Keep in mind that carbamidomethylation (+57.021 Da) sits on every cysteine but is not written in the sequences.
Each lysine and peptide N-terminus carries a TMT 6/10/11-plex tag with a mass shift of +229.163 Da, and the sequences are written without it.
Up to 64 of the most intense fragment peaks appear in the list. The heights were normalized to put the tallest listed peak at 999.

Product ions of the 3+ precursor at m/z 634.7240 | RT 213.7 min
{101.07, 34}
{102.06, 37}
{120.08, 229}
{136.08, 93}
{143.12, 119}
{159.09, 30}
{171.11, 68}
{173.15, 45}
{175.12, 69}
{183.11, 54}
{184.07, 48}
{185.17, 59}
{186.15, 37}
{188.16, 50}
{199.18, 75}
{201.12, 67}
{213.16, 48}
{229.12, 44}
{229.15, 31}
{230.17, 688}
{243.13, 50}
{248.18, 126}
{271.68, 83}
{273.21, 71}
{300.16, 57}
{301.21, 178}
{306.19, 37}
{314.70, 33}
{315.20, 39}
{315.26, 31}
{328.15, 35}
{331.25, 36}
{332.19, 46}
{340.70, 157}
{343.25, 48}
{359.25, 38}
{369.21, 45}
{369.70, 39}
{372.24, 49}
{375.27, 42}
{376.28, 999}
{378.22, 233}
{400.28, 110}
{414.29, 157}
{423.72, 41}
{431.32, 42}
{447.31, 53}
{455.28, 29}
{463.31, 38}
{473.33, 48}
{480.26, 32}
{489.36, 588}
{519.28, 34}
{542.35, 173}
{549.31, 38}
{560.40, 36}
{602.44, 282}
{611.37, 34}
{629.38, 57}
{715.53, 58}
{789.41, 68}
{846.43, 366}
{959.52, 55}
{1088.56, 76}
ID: ALQSCGLEVLLIK, probability 0.99
PTMs: only the fixed ones
Chemical formula: C80[13C]8H154N18[15N]2O23S
Theoretical neutral mass: 1901.1426 Da
Precursor error: +4.0 ppm
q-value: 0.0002
From protein: Small ribosomal subunit protein uS11c (rps11, Q4G348)
Neutral mass: 1901.150 Da
Peak labels:
101.07 → immonium Q
102.06 → immonium E
143.12 → internal GL-CO
171.11 → internal GL
185.17 → internal VL-CO
201.12 → internal EV-CO
213.16 → internal VL
229.12 → internal EV
230.17 → intact tag
243.13 → internal LE
273.21 → a1+
300.16 → internal GLE
301.21 → b1+
359.25 → y1-NH3+
376.28 → y1+
414.29 → b2+
489.36 → y2+
542.35 → b3+
602.44 → y3+
611.37 → b4-H2O+
629.38 → b4+
715.53 → y4+
789.41 → b5+
846.43 → b6+
959.52 → b7+
1088.56 → b8+

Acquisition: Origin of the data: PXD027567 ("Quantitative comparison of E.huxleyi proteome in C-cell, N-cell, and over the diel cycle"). The sample under study is from Emiliania huxleyi. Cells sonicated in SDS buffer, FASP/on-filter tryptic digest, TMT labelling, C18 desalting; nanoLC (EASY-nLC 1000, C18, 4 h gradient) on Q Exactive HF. The digestion used trypsin. Acquisition: HCD on Q Exactive HF.